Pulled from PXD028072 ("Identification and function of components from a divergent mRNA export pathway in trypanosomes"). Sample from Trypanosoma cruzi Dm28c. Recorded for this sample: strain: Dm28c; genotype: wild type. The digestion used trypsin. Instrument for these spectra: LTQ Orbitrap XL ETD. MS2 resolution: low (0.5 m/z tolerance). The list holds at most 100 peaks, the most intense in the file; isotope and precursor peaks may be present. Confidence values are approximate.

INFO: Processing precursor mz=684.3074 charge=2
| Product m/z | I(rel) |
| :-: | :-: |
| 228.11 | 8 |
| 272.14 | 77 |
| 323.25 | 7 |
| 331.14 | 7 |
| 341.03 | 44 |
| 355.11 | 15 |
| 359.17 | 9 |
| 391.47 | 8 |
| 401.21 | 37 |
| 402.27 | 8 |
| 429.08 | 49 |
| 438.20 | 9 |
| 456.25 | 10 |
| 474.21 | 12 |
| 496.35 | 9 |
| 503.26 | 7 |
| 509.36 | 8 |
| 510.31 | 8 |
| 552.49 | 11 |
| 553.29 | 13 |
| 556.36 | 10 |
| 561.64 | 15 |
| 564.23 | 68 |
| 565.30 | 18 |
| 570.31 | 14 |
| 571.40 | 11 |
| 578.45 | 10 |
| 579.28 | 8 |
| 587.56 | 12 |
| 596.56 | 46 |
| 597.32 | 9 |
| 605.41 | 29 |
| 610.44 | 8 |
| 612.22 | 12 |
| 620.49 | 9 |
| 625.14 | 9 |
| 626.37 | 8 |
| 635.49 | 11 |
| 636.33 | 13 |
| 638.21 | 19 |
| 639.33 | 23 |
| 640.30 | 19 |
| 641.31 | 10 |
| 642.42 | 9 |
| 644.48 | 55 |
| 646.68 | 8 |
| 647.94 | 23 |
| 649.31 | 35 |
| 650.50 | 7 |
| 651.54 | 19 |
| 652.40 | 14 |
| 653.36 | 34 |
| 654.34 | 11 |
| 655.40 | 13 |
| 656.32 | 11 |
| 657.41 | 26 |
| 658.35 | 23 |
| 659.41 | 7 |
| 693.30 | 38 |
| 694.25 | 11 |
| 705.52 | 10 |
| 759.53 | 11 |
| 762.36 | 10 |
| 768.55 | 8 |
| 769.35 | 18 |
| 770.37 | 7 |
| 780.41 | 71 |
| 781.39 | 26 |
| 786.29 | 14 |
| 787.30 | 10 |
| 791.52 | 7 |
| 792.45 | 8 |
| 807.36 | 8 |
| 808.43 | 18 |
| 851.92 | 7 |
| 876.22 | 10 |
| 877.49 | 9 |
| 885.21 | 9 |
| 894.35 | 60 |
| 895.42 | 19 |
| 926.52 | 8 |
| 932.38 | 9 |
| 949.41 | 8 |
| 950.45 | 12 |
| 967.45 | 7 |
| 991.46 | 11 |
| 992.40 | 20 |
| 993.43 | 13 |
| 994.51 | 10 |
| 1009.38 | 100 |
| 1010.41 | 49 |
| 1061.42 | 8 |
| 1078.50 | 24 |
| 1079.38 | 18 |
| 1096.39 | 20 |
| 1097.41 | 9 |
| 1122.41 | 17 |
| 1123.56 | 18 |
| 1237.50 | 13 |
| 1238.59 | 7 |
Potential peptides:
- GTSIDNSEYEPR (secure)
Elemental formula: C56H86N16O24 | Calculated monoisotopic mass: 1366.6001 Da | Error: +0.1 ppm | Bonds covered: 9 of 11 | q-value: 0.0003 | Taxon: Trypanosoma cruzi | Observed mass: 1366.600 Da | Order not shown by the fragments: G1-T2, P11-R12
Ions assigned: 228.11 [b3-H2O+] | 272.14 [y2+] | 331.14 [a4+] | 359.17 [b4+] | 401.21 [y3+] | 402.27 [y3+ 13C] | 456.25 [b5-H2O+] | 474.21 [b5+] | 564.23 [y4+] | 565.30 [y4+ 13C] | 570.31 [b6-H2O+] | 605.41 [y10++] | 646.68 [y11-H2O++] | 693.30 [y5+] | 694.25 [y5+ 13C] | 780.41 [y6+] | 781.39 [y6+ 13C] | 786.29 [b8-H2O+] | 894.35 [y7+] | 895.42 [y7+ 13C] | 949.41 [b9-H2O+] | 967.45 [b9+] | 992.40 [y8-NH3+] | 993.43 [y8-NH3+ 13C] | 1009.38 [y8+] | 1010.41 [y8+ 13C] | 1096.39 [b10+] | 1097.41 [b10+ 13C] | 1122.41 [y9+]